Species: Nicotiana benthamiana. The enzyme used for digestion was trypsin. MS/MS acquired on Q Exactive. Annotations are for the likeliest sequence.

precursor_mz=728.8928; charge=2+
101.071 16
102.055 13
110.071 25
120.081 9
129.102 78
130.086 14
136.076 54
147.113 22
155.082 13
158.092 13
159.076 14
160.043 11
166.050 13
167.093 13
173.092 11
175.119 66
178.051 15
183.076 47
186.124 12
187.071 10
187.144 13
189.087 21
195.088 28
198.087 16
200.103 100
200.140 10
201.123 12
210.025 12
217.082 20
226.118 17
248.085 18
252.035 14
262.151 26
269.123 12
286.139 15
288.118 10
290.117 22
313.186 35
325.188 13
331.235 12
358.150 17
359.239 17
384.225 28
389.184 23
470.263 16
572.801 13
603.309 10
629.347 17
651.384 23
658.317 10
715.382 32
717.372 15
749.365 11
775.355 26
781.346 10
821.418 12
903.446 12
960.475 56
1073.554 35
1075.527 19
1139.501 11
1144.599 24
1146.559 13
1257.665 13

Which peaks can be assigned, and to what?
175.119 -> y1, 359.239 -> y3, 603.309 -> y5, 775.355 -> y7, 903.446 -> y8, 960.475 -> y9, 1073.554 -> y10, 1144.599 -> y11, 572.801 -> y11++, 1257.665 -> y12, 629.347 -> y12++, 200.103 -> b2, 313.186 -> b3, 384.225 -> b4, 158.092 -> y1-NH3, 183.076 -> b2-NH3, 101.071 -> imm Q, 102.055 -> imm E

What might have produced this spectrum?
AQLALGKGDEDLAR
Certainty: almost certain, 99%

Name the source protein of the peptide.
Membrane-associated protein VIPP1, chloroplastic isoform X1 (LOC104238385, A0A1U7XVP6, Nicotiana sylvestris), residues 145 to 158 (not unique: other genes encoding it, 2).

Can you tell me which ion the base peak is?
m/z 200.103 is labelled b2, which refers to the first 2 residues (AQ), charge 1+.